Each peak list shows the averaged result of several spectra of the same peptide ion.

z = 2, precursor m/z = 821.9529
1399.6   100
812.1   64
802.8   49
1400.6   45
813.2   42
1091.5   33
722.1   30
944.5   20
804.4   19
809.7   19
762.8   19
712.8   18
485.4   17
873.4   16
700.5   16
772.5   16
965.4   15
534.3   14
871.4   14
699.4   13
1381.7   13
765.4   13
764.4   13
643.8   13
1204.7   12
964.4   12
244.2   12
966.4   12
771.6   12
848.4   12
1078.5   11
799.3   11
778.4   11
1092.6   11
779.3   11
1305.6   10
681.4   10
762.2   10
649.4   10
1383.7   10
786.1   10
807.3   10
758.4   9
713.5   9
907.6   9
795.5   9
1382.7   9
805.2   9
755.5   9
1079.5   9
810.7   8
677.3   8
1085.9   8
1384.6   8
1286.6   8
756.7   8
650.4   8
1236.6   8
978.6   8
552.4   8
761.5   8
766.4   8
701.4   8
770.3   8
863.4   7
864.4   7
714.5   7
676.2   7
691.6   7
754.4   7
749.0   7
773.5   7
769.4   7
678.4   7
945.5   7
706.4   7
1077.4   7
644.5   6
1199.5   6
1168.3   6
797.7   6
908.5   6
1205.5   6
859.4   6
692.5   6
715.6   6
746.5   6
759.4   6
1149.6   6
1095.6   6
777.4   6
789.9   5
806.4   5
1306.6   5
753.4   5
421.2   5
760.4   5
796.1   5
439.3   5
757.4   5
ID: SIHTLFGDKLCAIPK (0.99)
Modified residues: none; Calculated mass: 1641.8912 Da; Matched intensity: 36%; Bonds covered: 9 of 14; Protein match: Albumin (Alb, P02770); Protein positions: 89-103; Residues the ladder does not order: G7-D8, K9-A12, P14-K15
Fragment matches: 244.2 y2+; 421.2 b4-H2O+; 439.3 b4+; 534.3 b5-H2O+; 552.4 b5+; 681.4 b6-H2O+; 699.4 b6+; 700.5 b13++; 722.1 y13++; 754.4 y7-H2O+; 772.5 y7+; 773.5 y7+ isotope; 778.4 y14++; 871.4 b8+; 944.5 y9+; 945.5 y9+ isotope; 1091.5 y10+; 1092.6 y10+ isotope; 1095.6 b10-NH3+; 1204.7 y11+; 1205.5 y11+ isotope; 1286.6 b12+; 1305.6 y12+; 1306.6 y12+ isotope; 1381.7 b13-H2O+; 1399.6 b13+; 1400.6 b13+ isotope

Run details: Taxonomy: Rattus norvegicus. Peptides were fragmented with CID. The fragment scans are low resolution (about ±0.5 m/z).